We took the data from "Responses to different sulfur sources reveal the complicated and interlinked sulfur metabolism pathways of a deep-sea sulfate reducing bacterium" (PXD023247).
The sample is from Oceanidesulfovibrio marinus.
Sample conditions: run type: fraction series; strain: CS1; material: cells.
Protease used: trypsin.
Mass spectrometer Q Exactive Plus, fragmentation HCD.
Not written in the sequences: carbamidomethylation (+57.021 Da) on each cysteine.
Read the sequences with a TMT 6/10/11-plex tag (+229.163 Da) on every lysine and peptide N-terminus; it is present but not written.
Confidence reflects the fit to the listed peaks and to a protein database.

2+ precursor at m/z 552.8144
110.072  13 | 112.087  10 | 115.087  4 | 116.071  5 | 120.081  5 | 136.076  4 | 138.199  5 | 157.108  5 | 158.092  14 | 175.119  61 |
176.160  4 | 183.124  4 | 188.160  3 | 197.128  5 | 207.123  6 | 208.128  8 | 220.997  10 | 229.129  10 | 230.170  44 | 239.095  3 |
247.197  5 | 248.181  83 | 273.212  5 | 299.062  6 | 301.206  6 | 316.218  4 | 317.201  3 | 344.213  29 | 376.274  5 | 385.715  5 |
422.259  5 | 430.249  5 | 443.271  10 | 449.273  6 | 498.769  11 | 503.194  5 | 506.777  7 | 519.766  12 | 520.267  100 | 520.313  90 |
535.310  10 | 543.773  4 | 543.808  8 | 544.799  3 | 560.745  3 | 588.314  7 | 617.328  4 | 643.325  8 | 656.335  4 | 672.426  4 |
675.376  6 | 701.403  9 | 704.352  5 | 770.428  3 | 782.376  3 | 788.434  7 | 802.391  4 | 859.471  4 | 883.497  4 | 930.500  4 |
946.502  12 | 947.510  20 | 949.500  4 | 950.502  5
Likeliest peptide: AESALSAAR [99%]
Modified residues: only the fixed ones
Formula: C43[13C]4H82N13[15N]O16
Calculated monoisotopic mass: 1103.6138 Da
Protein match: ABC transporter substrate-binding protein (DQK91_13695, A0A6P1ZF97)
Taxon: Oceanidesulfovibrio marinus
Measured neutral mass: 1103.614 Da
Order taken from the database: S3-A4
Peak assignments:
  175.119 y1
  675.376 y7
  301.206 b1
  430.249 b2
  588.314 b4
  701.403 b5
  788.434 b6
  859.471 b7
  930.500 b8
  157.108 y1-H2O
  158.092 y1-NH3
  229.129 y2-NH3
  770.428 b6-H2O
  273.212 a1
  543.808 precursor-H2O(2+)
  112.087 Imm-R-NH3
  230.170 intact tag